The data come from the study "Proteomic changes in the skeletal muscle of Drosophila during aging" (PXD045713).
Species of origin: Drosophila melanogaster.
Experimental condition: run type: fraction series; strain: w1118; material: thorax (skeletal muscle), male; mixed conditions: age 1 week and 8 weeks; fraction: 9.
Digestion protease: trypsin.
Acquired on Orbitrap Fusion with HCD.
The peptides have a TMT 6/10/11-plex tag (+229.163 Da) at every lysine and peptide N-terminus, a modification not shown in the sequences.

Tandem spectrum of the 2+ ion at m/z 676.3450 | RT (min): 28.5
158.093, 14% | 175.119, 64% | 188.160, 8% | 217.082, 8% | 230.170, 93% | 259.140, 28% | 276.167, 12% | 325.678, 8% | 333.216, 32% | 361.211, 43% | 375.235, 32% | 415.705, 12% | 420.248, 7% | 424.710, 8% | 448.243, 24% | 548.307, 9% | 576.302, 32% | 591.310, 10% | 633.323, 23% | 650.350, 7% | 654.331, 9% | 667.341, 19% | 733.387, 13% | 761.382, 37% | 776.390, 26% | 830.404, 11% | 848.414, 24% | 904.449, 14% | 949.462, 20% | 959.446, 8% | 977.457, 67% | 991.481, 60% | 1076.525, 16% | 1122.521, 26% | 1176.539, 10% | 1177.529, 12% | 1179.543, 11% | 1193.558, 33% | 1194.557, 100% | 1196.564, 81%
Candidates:
- MSQGQSEVTR (99%)
Modified residues: only the fixed ones | Elemental formula: C51[13C]4H95N16[15N]O20S | Neutral mass: 1350.675 Da
Marked peaks:
158.093, 14% <y1-NH3> | 175.119, 64% <y1> | 188.160, 8% <?> | 217.082, 8% <internal SE> | 230.170, 93% <intact tag> | 259.140, 28% <y2-NH3> | 276.167, 12% <y2> | 325.678, 8% <?> | 333.216, 32% <a1> | 361.211, 43% <b1> | 375.235, 32% <y3> | 415.705, 12% <?> | 420.248, 7% <a2> | 424.710, 8% <?> | 448.243, 24% <b2> | 548.307, 9% <a3> | 576.302, 32% <b3> | 591.310, 10% <y5> | 633.323, 23% <b4> | 650.350, 7% <?> | 654.331, 9% <?> | 667.341, 19% <prec-H2O 2+> | 733.387, 13% <a5> | 761.382, 37% <b5> | 776.390, 26% <y7> | 830.404, 11% <b6-H2O> | 848.414, 24% <b6> | 904.449, 14% <y8> | 949.462, 20% <a7> | 959.446, 8% <b7-H2O> | 977.457, 67% <b7> | 991.481, 60% <y9> | 1076.525, 16% <b8> | 1122.521, 26% <?> | 1176.539, 10% <?> | 1177.529, 12% <?> | 1179.543, 11% <?> | 1193.558, 33% <?> | 1194.557, 100% <?> | 1196.564, 81% <?>